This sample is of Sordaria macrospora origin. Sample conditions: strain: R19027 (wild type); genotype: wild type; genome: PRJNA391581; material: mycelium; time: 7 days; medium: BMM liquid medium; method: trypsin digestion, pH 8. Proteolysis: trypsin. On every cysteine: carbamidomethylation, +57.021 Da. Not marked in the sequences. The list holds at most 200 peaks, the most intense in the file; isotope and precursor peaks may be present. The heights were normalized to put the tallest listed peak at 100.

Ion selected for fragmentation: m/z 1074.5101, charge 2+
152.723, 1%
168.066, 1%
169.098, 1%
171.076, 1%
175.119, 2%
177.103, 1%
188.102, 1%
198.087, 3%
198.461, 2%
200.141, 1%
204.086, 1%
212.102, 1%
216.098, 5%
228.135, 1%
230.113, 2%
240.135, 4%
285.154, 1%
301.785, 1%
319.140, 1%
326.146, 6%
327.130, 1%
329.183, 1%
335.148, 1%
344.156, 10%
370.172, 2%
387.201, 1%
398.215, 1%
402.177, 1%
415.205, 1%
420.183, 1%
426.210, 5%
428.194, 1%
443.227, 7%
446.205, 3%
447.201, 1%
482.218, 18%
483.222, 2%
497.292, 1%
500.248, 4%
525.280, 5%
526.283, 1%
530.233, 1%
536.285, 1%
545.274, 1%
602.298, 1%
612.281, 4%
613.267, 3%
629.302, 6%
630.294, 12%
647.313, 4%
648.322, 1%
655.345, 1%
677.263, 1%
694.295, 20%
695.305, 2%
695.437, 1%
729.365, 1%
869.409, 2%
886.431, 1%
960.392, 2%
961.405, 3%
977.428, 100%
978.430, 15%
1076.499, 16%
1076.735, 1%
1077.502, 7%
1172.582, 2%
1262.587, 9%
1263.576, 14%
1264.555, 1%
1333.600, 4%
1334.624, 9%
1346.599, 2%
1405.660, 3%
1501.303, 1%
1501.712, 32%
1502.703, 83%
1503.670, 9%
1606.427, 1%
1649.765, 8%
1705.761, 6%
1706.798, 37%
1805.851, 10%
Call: NTQVGFPAAWVPWPDFCR [firm]
Monoisotopic mass: 2147.0047 Da; Precursor error: +0.4 ppm; Share of listed intensity explained: 61%; Protein match: Uncharacterized protein (SMACR_07603, A0A8S8ZY62); Position in protein: 13-30; Precursor neutral mass: 2147.006 Da
Fragment matches: 977.428 -> y7, 1501.712 -> y12, 694.295 -> y5, 482.218 -> y3, 1076.499 -> y8, 978.430 -> y7 M+1, 630.294 -> b6-NH3, 344.156 -> b3, 1262.587 -> y9, 1649.765 -> b15-NH3, 1077.502 -> y8 M+1, 443.227 -> b4, 326.146 -> b3-H2O, 1705.761 -> y14, 629.302 -> b6-H2O, 426.210 -> internal-PAAW, 525.280 -> internal-PAAWV, 216.098 -> b2, 1333.600 -> y10, 647.313 -> b6, 500.248 -> b5, 240.135 -> internal-PAA, 198.087 -> b2-H2O, 483.222 -> y3 M+1, 960.392 -> y7-NH3, 869.409 -> b9-NH3, 175.119 -> y1, 230.113 -> internal-TQ, 886.431 -> b9, 212.102 -> internal-TQ-H2O, 169.098 -> internal-PA, 228.135 -> internal-QV, 335.148 -> y2, 677.263 -> y5-NH3, 285.154 -> internal-QVG, 327.130 -> b3-NH3, 387.201 -> internal-FPAA, 200.141 -> internal-QV-CO, 188.102 -> a2, 329.183 -> internal-TQV, 648.322 -> b6 M+1, 526.283 -> internal-PAAWV M+1